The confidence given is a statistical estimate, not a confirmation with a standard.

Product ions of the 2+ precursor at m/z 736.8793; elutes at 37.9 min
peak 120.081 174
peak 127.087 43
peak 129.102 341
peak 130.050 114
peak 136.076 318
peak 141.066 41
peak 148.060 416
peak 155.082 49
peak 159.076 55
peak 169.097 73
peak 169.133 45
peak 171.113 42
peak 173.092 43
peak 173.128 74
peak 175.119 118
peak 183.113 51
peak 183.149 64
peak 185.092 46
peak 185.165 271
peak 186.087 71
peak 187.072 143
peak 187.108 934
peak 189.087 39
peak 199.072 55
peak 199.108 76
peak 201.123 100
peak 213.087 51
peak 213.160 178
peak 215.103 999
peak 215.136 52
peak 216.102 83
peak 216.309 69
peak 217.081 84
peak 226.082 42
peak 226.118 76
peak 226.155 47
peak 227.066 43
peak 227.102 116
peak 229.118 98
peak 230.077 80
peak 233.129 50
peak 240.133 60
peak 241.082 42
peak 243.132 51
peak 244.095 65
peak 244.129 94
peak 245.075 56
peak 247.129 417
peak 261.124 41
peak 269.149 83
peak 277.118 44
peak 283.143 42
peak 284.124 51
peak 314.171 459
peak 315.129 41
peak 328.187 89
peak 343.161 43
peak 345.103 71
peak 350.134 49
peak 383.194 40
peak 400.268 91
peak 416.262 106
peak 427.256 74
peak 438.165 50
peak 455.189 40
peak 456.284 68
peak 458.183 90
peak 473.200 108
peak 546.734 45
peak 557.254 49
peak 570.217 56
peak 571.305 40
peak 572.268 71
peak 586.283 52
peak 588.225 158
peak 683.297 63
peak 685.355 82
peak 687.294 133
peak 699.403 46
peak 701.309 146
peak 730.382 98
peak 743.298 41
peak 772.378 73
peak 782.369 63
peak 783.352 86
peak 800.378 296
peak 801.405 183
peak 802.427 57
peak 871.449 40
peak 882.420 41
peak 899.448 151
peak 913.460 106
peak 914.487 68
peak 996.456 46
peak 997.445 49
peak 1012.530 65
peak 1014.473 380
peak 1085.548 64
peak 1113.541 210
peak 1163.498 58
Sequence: DVVIDNDKDVLVE, 99%
PTMs: none
Formula: C63H105N15O25
Precursor error: +2.3 ppm
Intensity explained: 43%
Backbone bonds with an ion: 8 of 12
Residues whose order the peaks leave open: D1-V2, D5-K8
Fragment assignments: 130.050 [y1-H2O+], 148.060 [y1+], 187.108 [a2+], 215.103 [b2+], 229.118 [y2-H2O+], 247.129 [y2+], 314.171 [b3+], 328.187 [int. VID], 343.161 [int. IDN], 345.103 [int. DND], 427.256 [b4+], 456.284 [int. KDVL], 473.200 [int. DNDK], 871.449 [a8+], 882.420 [b8-NH3+], 899.448 [b8+], 913.460 [y8-H2O+], 996.456 [b9-H2O+], 997.445 [b9-NH3+], 1014.473 [b9+], 1085.548 [a10+], 1113.541 [b10+]

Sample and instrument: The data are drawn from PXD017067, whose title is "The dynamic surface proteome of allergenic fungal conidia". Live conidia washed in ammonium bicarbonate, shaved with trypsin for 5 min, filtered and dried; secreted proteins purified by C4 SPE and digested. Nano-RSLC C18 reversed-phase, Q Exactive Plus/HF, positive mode, Top10 DDA with HCD. Experimental condition: organism: Alternaria alternata; material: resting conidia. The peptides result from digestion with trypsin.